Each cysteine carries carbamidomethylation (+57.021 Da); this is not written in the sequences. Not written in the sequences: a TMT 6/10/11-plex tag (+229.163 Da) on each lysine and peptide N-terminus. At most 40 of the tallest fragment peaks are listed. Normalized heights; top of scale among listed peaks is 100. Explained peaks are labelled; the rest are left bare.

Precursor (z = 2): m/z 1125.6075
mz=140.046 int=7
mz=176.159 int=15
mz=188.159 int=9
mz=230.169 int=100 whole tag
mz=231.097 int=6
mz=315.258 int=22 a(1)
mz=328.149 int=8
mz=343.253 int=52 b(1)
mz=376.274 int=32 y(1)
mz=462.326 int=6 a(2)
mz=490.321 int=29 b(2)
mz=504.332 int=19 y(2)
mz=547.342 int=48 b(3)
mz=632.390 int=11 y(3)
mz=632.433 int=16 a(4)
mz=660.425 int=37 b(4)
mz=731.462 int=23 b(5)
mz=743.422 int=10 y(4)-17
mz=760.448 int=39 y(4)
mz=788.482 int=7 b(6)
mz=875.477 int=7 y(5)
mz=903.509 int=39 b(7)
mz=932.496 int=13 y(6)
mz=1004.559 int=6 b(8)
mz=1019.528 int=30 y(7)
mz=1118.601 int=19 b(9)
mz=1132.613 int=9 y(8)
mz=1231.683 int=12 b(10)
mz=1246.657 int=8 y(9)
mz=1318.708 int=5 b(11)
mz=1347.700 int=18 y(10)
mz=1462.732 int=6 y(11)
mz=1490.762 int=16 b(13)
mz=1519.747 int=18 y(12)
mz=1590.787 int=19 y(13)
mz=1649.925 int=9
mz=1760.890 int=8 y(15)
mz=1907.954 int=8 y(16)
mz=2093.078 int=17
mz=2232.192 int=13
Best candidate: LFGIAGDTNISGDQQQK
Certainty: very strong
Modified residues: only the fixed ones; Formula: C92[13C]8H162N24[15N]2O32; Monoisotopic mass: 2249.2058 Da; Share of listed intensity explained: 89%; Bond coverage: 16 of 16; Source protein: Fructose-1,6-bisphosphatase isozyme 2 (NEMVEDRAFT_v1g172491, A7SNH7); Precursor neutral mass: 2249.200 Da; Stretches of unproven order: none

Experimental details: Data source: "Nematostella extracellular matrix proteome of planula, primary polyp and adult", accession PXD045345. Species of origin: Nematostella vectensis. Sample details: material: decellularized mesoglea (extracellular matrix). Protein cleavage by trypsin. The measurements were made on Q Exactive.